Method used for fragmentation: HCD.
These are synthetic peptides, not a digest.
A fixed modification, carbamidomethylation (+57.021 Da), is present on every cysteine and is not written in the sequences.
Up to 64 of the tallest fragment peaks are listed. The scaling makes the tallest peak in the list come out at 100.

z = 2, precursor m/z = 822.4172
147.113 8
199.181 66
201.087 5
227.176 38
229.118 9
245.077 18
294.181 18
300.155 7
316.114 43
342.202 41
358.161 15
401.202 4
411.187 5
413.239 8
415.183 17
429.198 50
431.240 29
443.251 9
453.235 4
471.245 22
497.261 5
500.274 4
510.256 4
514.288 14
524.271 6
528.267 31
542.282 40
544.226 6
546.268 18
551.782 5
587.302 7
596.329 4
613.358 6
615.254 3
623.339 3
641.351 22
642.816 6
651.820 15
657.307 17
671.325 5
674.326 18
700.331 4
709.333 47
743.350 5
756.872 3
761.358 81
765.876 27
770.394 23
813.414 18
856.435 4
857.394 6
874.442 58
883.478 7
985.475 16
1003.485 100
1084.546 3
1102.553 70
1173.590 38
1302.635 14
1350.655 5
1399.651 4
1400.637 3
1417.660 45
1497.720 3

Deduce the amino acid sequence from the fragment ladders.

The uncharged mass of the precursor at m/z 822.4172 (2+) is 1642.820 Da.

Reading from the C-terminal end, the y series starts at water plus a proton (19.018):
y1 147.113: +128.095 = K
y2 294.181: +147.068 = F
y3 431.240: +137.059 = H
y4 546.268: +115.028 = D
y5 674.326: +128.058 = Q
y6 761.358: +87.032 = S
y7 874.442: +113.084 = L/I
y8 1003.485: +129.043 = E
y9 1102.553: +99.068 = V
y10 1173.590: +71.037 = A
y11 1302.635: +129.045 = E
y12 1417.660: +115.025 = D
The whole peptide (MH+) lies 226.17 above the last y ion, matching perhaps L/I + L/I

b series, N-terminal residue first, counted from a proton (1.007):
b2 227.176: +226.169 = perhaps L/I + L/I
b3 342.202: +115.026 = D
b4 471.245: +129.043 = E
b5 542.282: +71.037 = A
b6 641.351: +99.069 = V
b7 770.394: +129.043 = E
b8 883.478: +113.084 = L/I
b ion 1350.655: +467.177 = residues left unassigned
b ion 1497.720: +147.065 = F
What is left from the last b ion to MH+ less water: 128.10 = K

Putting the steps together: [226.169 Da]DEAVELSQDHFK. This is not a full sequence. Leu and Ile weigh the same, so both are written L.

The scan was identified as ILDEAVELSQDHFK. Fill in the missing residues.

The gap of 226.169 is IL, calculated 226.168.
The peptide's calculated mass is 1642.820 Da.

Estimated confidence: confident, 99%
Assignments: 147.11 is y1 | 199.18 is a2 | 201.09 is EA internal | 227.18 is b2 | 229.12 is LD internal | 245.08 is DE internal | 294.18 is y2 | 300.16 is EAV internal | 316.11 is DEA internal | 342.20 is b3 | 358.16 is LDE internal | 413.24 is AVEL internal | 415.18 is DEAV internal | 429.20 is LDEA internal | 431.24 is y3 | 443.25 is a4 | 453.24 is b4-H2O | 471.25 is b4 | 514.29 is a5 | 524.27 is b5-H2O | 542.28 is b5 | 546.27 is y4 | 551.78 is y9^2+ | 587.30 is y10^2+ | 613.36 is a6 | 623.34 is b6-H2O | 641.35 is b6 | 642.82 is y11-H2O^2+ | 651.82 is y11^2+ | 674.33 is y5 | 700.33 is y12-H2O^2+ | 709.33 is y12^2+ | 743.35 is y6-H2O | 756.87 is y13-H2O^2+ | 761.36 is y6 | 765.88 is y13^2+ | 770.39 is b7 | 813.41 is p-H2O^2+ | 856.44 is y7-H2O | 874.44 is y7 | 883.48 is b8 | 985.48 is y8-H2O | 1003.49 is y8 | 1084.55 is y9-H2O | 1102.55 is y9 | 1173.59 is y10 | 1302.64 is y11 | 1350.66 is b12 | 1399.65 is y12-H2O | 1400.64 is y12-NH3 | 1417.66 is y12 | 1497.72 is b13